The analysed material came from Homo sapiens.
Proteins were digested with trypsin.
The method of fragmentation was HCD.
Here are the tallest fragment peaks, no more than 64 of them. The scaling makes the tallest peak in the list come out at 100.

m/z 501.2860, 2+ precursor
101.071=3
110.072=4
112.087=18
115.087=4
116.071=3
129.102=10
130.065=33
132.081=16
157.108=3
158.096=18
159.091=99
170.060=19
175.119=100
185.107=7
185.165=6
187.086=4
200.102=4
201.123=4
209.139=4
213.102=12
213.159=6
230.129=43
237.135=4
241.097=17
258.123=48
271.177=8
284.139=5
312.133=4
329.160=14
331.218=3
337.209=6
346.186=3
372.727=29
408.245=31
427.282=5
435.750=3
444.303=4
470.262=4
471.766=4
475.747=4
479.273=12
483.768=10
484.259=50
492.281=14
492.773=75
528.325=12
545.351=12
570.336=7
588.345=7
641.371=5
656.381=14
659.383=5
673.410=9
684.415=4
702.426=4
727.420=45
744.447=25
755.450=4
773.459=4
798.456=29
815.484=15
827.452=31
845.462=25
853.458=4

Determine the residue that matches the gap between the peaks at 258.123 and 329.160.
The gap equals 71.037 and corresponds to alanine (A), which has a residue mass of 71.037.

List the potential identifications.
WAAQTIRR
Reliability: 99%
Other candidates: nothing close

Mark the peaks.
175.119 -> y1; 331.218 -> y2; 444.303 -> y3; 545.351 -> y4; 673.410 -> y5; 337.209 -> y5(2+); 744.447 -> y6; 372.727 -> y6(2+); 815.484 -> y7; 408.245 -> y7(2+); 258.123 -> b2; 329.160 -> b3; 827.452 -> b7; 157.108 -> y1-18; 427.282 -> y3-17; 528.325 -> y4-17; 656.381 -> y5-17; 727.420 -> y6-17; 798.456 -> y7-17; 230.129 -> a2; 492.281 -> precursor-18(2+); 492.773 -> precursor-17(2+); 200.102 -> AQ internal; 101.071 -> Q immonium; 112.087 -> R-17 immonium; 159.091 -> W immonium

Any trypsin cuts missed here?
The number of missed sites is 1: after R7.

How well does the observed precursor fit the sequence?
The m/z should be 501.2856 in theory, so the error is +0.8 ppm.

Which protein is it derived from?
Unconventional myosin-Ic (MYO1C, O00159), residues 782 to 789.

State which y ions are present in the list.
y1, y2, y3, y4, y5, y6 and y7.